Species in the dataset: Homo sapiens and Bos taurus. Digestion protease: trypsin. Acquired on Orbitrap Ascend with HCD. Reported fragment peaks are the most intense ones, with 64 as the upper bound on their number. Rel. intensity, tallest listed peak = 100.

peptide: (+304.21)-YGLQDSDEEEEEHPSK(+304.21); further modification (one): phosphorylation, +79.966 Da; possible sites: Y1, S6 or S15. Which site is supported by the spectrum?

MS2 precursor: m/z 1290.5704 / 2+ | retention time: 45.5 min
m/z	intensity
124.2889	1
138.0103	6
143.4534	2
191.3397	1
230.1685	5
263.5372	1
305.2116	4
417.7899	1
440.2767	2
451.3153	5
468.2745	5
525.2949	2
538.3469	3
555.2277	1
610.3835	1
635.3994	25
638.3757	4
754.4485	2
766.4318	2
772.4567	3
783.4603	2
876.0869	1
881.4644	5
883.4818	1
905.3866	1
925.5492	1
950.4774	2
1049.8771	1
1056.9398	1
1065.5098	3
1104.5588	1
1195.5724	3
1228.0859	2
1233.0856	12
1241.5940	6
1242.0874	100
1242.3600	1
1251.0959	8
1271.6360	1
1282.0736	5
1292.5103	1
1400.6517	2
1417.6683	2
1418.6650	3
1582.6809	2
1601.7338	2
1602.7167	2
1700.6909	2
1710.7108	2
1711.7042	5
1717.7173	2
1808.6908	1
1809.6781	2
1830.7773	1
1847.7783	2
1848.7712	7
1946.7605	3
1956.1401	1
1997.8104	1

The modified residue is S6: (+304.21)-YGLQDS(+79.97)DEEEEEHPSK(+304.21). Placement on S6 fits b1 at 468.2745, b3 at 638.3757 and b5 at 881.4644; placement on Y1 does not. Evidence: y2 at 538.3469, y3 at 635.3994 and y4 at 772.4567. Fits S6. Does not fit S15.

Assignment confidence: confident, 99%
Peak assignments: 305.2116 [intact tag]; 440.2767 [a1]; 451.3153 [y1]; 468.2745 [b1]; 525.2949 [b2]; 538.3469 [y2]; 610.3835 [a3]; 635.3994 [y3]; 638.3757 [b3]; 754.4485 [y4-H2O]; 766.4318 [b4]; 772.4567 [y4]; 881.4644 [b5]; 883.4818 [y5-H2O]; 950.4774 [b6-H3PO4]; 1056.9398 [y15^2]; 1065.5098 [b7-H3PO4]; 1241.5940 [prec-H3PO4^2]; 1417.6683 [y9]; 1710.7108 [b12-H3PO4]; 1808.6908 [b12]; 1847.7783 [b13-H3PO4]